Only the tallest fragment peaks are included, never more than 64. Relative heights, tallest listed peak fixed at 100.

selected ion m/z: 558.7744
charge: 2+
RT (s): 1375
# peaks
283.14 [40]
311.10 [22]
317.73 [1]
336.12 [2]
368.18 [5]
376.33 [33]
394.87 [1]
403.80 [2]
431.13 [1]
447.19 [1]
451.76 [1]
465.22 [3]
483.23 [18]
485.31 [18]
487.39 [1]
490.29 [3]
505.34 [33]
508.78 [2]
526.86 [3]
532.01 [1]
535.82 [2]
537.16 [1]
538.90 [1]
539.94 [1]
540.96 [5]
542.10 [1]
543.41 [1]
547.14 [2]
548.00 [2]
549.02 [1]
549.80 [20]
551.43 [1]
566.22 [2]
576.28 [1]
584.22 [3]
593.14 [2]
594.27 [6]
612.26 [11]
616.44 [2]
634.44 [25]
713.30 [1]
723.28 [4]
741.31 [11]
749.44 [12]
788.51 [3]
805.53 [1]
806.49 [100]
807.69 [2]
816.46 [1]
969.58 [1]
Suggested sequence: FYGDEEK(+229.16)
P(correct): 99%
Lower-ranked matches: none
Chemical formula: C48[13C]4H74N9[15N]O17 | Monoisotopic mass: 1115.5338 Da | Mass error: +0.4 ppm | Share of listed intensity explained: 88% | Cleavages seen: 6 of 6 | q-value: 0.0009 | Source protein: Calreticulin (CALR, P27797) | Protein positions: 56-62 | Observed mass: 1115.534 Da
Assigned peaks: {"a2": 283.14, "b2": 311.10, "b3": 368.18, "y1": 376.33, "y5²⁺": 403.80, "b4-H2O": 465.22, "b4": 483.23, "y6²⁺": 485.31, "y2": 505.34, "parent-H2O²⁺": 549.80, "a5": 584.22, "b5-H2O": 594.27, "b5": 612.26, "y3-H2O": 616.44, "y3": 634.44, "b6-H2O": 723.28, "b6": 741.31, "y4": 749.44, "y5-H2O": 788.51, "y5": 806.49}

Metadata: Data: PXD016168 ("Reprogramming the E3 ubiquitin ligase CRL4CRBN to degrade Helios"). Organism: Homo sapiens. Sample details: run type: fraction series; strain: Jurkat; material: cells; health: T-cell acute lymphoblastic leukemia cell line; time: 4 hours; tmt channels: vehicle (DMSO) x3, ALV1 1 µM, ALV2 1 µM; fraction: 23. For digestion, trypsin was used. Run on Orbitrap Fusion Lumos, fragmented with CID. Fragment m/z values are accurate only to about 0.5.